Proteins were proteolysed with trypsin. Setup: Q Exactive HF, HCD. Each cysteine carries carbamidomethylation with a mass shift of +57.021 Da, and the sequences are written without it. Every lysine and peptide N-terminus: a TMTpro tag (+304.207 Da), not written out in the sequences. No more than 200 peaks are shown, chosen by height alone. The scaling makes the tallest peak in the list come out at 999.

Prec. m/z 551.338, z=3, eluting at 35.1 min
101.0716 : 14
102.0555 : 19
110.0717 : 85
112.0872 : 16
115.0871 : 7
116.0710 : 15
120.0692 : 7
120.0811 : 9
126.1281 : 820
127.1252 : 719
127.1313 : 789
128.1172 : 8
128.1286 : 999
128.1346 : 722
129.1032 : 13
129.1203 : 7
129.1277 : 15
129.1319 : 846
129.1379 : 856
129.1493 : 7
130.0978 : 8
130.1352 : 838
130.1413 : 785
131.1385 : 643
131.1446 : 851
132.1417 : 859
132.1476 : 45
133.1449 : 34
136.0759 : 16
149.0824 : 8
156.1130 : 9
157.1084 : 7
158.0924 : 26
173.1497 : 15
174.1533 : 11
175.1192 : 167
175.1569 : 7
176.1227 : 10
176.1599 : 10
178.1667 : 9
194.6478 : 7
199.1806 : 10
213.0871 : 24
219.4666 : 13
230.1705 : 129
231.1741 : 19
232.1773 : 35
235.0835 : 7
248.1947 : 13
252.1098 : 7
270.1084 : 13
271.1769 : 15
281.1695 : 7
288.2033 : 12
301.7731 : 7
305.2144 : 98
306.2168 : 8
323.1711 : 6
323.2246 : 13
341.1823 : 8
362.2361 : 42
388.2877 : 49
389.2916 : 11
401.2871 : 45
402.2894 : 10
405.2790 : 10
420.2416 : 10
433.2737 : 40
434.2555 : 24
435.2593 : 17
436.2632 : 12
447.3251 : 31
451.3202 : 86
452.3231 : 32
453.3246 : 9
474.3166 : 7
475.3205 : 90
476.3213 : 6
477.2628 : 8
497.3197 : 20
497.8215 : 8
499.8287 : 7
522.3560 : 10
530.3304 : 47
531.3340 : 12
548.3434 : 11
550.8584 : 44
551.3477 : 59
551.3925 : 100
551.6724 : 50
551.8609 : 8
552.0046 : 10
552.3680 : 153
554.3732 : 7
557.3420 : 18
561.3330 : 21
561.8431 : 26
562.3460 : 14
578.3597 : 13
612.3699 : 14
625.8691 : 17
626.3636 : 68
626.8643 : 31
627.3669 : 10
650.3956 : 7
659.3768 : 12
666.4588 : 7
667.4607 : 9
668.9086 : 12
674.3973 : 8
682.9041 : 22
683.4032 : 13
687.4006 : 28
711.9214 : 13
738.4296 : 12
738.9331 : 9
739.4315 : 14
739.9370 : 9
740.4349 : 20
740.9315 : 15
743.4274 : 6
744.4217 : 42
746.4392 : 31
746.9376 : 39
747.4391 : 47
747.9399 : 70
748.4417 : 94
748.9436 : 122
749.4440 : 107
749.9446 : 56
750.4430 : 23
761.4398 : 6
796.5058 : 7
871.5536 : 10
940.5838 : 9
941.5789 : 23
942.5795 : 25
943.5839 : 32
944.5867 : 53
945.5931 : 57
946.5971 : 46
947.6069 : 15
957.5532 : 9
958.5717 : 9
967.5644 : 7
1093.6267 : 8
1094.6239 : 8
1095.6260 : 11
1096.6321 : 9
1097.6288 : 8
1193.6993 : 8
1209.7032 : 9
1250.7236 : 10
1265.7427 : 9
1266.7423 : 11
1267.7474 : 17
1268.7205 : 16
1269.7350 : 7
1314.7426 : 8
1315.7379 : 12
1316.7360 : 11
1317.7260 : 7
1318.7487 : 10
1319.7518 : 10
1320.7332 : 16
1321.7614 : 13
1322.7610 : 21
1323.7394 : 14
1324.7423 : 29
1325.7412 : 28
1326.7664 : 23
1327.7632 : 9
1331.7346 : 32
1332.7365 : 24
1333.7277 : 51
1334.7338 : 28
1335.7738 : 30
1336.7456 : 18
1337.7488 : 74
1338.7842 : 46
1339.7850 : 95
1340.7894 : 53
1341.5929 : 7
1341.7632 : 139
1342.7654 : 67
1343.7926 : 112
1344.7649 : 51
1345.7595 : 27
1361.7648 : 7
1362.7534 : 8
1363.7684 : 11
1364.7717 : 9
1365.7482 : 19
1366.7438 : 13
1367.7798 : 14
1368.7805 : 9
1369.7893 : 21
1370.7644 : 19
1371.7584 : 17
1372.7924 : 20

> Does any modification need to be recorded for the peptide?
The answer is no.

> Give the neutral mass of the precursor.
1650.992 Da, where the mass equals 3 times (m/z − 1.00728).

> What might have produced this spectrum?
QQKEELIR
Conf.: 99%
Other candidates: none found

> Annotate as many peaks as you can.
128.13	tag reporter
132.14	tag reporter
129.14	tag reporter
131.14	tag reporter
129.13	tag reporter
130.14	tag reporter
126.13	tag reporter
127.13	tag reporter
130.14	tag reporter
128.13	tag reporter
127.13	tag reporter
131.14	tag reporter
175.12	y1
305.21	intact tag
626.36	b5^2
530.33	y4
401.29	y3
132.15	tag reporter
433.27	b1
133.14	tag reporter
626.86	b5^2 iso1
561.84	b4^2
158.09	y1-17
682.90	b6^2
561.33	b2
497.32	b3^2
102.06	immonium E
112.09	immonium R-17
129.13	tag reporter
271.18	y2-17
101.07	immonium Q
562.35	b4^2 iso1
683.40	b6^2 iso1
659.38	y5
288.20	y2
531.33	y4 iso1
402.29	y3 iso1
405.28	a1
627.37	b5^2 iso2
176.12	y1 iso1
674.40	b6-17^2
306.22	intact tag iso1
497.82	b3^2 iso1
157.11	y1-18